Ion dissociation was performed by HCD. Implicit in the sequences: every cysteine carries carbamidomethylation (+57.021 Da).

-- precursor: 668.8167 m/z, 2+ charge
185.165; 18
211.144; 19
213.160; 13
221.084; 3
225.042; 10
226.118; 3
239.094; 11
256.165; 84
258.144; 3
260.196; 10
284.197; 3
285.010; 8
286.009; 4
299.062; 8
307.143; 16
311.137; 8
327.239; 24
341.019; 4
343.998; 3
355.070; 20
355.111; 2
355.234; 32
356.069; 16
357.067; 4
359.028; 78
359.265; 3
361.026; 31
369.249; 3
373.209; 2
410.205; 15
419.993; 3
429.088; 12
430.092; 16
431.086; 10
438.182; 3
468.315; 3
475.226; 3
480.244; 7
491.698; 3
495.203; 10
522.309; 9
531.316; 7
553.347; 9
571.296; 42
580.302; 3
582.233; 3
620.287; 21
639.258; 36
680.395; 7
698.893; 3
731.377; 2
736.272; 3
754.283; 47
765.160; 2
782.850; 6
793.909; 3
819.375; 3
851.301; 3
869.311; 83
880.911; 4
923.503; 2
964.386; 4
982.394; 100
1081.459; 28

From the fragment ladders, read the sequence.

Neutral mass 1335.619 Da (precursor m/z 668.8167, 2+).

y ions in order from the C-terminus, measured from water plus a proton (19.018):
y2 307.143: +288.125 = tentatively C(+57.02) + K, order unknown
y3 438.182: +131.039 = M
y4 495.203: +57.021 = G
y5 582.233: +87.030 = S
y6 639.258: +57.025 = G
y7 754.283: +115.025 = a mass that would fit D
y8 869.311: +115.028 = D
y9 982.394: +113.083 = L/I
y10 1081.459: +99.065 = V
Going from the last y ion to the whole peptide (MH+): 255.17 = tentatively R + V, order unknown

b series, read from the N-terminus, beginning at a proton (1.007):
b ion 256.165: +255.158 = tentatively R + V, order unknown
b ion 355.234: +99.069 = V
b ion 468.315: +113.081 = L/I

Partial sequence: {255.158}VLD{115.025}GSGM{288.125}. L is written for L/I.

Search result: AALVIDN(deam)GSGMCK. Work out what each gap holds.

The gap of 255.158 is AAL, calculated 255.158.
The gap of 115.025 is N(deam), calculated 115.027.
The gap of 288.125 is C(cam)K, calculated 288.126.
Its calculated mass is 1335.616 Da, and the precursor gives 1335.619.

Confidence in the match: near certain, 99%
Fragment matches:
* 307.143 = y2 +CK
* 438.182 = y3 +M
* 495.203 = y4 +G
* 582.233 = y5 +S
* 639.258 = y6 +G
* 754.283 = y7 +N(deam)
* 869.311 = y8 +D
* 982.394 = y9 +I
* 491.698 = y9++
* 1081.459 = y10 +V
* 256.165 = b3 +AAL
* 355.234 = b4 +V
* 468.315 = b5 +I
* 736.272 = y7-H2O
* 851.301 = y8-H2O
* 964.386 = y9-H2O
* 327.239 = a4
* 185.165 = LV-CO internal
* 213.160 = LV internal
* 284.197 = ALV internal